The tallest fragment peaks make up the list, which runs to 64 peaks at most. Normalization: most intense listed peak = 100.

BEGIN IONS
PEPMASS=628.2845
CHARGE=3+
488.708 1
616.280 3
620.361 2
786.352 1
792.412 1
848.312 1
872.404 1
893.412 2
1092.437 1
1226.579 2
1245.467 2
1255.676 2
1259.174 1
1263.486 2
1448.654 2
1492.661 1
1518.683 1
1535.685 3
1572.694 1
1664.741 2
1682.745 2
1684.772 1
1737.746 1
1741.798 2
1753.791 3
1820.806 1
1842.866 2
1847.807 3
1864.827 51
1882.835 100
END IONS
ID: EAFSLFDKDGDGTITTK plus a calcium ion in place of two protons (+37.947 Da), site not determined
ID confidence: 40%
Precursor neutral mass: 1881.832 Da
Ion assignments: b8^2 (488.708), y6 (620.361), y8 (792.412), b7 (848.312), b11-H2O (1245.467), b11 (1263.486), y13 (1448.654), y14 (1535.685), y15-H2O (1664.741), y15 (1682.745), y16 (1753.791), precursor (1882.835)

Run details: This sample is of Homo sapiens origin. The study asks how hypoxia promotes glycolysis beyond HIF-1-driven transcription of glycolytic enzymes. Rate-limiting glycolytic enzymes were immunoprecipitated from Caco-2 intestinal epithelial cells kept in normoxia or hypoxia (1% O2), and their interactomes were analysed by mass spectrometry. Sample details: strain: Caco-2; material: cells. Digestion of the proteins employed trypsin. The data come from Q Exactive. Charge deconvolution was applied to those fragments whose charge was readable.